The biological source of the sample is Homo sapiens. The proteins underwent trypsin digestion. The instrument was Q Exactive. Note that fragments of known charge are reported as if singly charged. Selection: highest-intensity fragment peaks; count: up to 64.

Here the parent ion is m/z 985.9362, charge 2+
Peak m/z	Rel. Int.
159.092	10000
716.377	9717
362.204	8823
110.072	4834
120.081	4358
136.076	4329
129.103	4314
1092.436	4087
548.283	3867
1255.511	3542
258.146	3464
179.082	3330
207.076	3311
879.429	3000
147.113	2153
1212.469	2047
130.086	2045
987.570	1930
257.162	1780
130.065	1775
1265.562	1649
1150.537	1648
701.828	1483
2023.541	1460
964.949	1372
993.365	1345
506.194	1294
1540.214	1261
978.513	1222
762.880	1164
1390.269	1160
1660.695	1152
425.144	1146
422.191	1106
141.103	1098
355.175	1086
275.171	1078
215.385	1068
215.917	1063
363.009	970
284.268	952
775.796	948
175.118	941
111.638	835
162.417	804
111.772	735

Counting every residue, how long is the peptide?
17 amino acid residues.

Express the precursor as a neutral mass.
1969.858 Da, i.e. (m/z − 1.00728) × 2.

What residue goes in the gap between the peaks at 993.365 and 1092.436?
The interval measures 99.071 and matches valine (V), residue mass 99.068.

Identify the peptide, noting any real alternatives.
[+43.0058]-YFSGAHDGDVYPAWSQK, 0.90

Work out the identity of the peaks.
[(110.072, "Imm-H"), (120.081, "Imm-F"), (129.103, "y1-H2O"), (130.086, "y1-NH3"), (136.076, "Imm-Y"), (147.113, "y1"), (159.092, "Imm-W"), (179.082, "a1"), (207.076, "b1"), (257.162, "y2-H2O"), (258.146, "y2-NH3"), (275.171, "y2"), (355.175, "internal-PAW"), (362.204, "y3"), (425.144, "internal-HDGD"), (548.283, "y4"), (701.828, "y12++"), (716.377, "y6"), (879.429, "y7"), (978.513, "y8"), (993.365, "b9"), (1092.436, "b10"), (1150.537, "y10"), (1255.511, "b11"), (1265.562, "y11")]

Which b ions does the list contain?
b1, b9, b10 and b11.

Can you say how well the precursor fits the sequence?
The error is -0.8 ppm, given a calculated m/z of 985.9370.